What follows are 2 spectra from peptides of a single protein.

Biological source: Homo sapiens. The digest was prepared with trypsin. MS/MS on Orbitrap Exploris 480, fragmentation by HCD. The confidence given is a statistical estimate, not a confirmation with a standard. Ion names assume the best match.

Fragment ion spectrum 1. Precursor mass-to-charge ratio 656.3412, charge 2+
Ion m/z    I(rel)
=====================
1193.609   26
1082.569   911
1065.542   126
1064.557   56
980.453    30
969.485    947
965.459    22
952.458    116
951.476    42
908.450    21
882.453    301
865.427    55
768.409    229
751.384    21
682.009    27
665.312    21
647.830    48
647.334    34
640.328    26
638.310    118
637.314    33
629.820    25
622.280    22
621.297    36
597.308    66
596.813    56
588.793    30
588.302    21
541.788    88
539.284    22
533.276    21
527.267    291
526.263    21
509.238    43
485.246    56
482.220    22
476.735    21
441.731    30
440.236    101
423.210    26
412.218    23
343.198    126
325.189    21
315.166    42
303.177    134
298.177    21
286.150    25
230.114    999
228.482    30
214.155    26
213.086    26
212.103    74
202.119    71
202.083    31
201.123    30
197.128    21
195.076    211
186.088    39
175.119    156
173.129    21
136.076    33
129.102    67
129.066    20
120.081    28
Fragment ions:
- b2, 230.114
- y8, 969.485
- y9, 1082.569
- y7, 882.453
- y4, 527.267
- y6, 768.409
- y1, 175.119
- y2, 303.177
- b3, 343.198
- y9-NH3, 1065.542
- y8-NH3, 952.458
- y3, 440.236
- y9 2+, 541.788
- b2-H2O, 212.103
- a2, 202.119
- y10-NH3 2+, 597.308
- y8 2+, 485.246
- y9-H2O, 1064.557
- y10-H2O 2+, 596.813
- y7-NH3, 865.427
- prec-NH3 2+, 647.830
- y8-H2O, 951.476
- internal LSN, 315.166
- prec-H2O 2+, 647.334
- y5-H2O, 637.314
- internal SN, 202.083
- y7 2+, 441.731
- internal LS, 201.123
- b6-NH3, 640.328
- y10-NH3, 1193.609
- b2-NH3, 213.086
- y3-NH3, 423.210
- y2-NH3, 286.150
- b4-H2O, 412.218
- b3-H2O, 325.189
- b5-H2O, 526.263
- y6-NH3, 751.384
- internal LS-CO, 173.129
- y9-NH3 2+, 533.276
- y8-NH3 2+, 476.735
Peptide matches:
- TQLSNLQSHQR (prob. 99%)

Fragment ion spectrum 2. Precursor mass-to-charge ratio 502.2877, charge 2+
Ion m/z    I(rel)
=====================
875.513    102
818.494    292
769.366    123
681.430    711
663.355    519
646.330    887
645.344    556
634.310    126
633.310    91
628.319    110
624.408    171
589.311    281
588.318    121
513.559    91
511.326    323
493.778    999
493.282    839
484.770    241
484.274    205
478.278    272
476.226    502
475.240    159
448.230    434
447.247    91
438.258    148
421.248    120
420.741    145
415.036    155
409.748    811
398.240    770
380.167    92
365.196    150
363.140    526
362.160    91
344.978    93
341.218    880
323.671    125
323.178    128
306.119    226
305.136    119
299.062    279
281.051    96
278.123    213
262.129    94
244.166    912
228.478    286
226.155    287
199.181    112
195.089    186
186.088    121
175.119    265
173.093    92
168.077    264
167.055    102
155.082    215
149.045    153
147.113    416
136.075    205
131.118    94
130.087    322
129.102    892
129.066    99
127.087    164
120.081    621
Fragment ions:
- prec-NH3 2+, 493.778
- y2, 244.166
- y1-H2O, 129.102
- b7-NH3, 646.330
- y3, 341.218
- prec-H2O 2+, 493.282
- y8 2+, 409.748
- y4, 398.240
- y7, 681.430
- b7-H2O, 645.344
- b4-NH3, 363.140
- b7, 663.355
- b5-NH3, 476.226
- y1, 147.113
- y5, 511.326
- y1-NH3, 130.087
- y8, 818.494
- y2-H2O, 226.155
- b6-NH3, 589.311
- b2-H2O, 168.077
- b3-NH3, 306.119
- internal GP, 155.082
- internal GH, 195.089
- y6, 624.408
- internal GP-CO, 127.087
- b5-H2O, 475.240
- internal GHGL, 365.196
- y9 2+, 438.258
- b7-H2O 2+, 323.178
- b7-NH3 2+, 323.671
- b2, 186.088
- b3-H2O, 305.136
- y9, 875.513
- b4, 380.167
- b4-H2O, 362.160
Peptide matches:
- QGHGLLGPPK (prob. 99%)

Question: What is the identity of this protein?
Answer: Zinc finger protein 362 (ZNF362, Q5T0B9).

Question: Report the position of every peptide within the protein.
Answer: QGHGLLGPPK (180-189), TQLSNLQSHQR (323-333).

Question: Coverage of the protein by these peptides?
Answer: The peptides cover 21 of the 420 residues, i.e. 5%.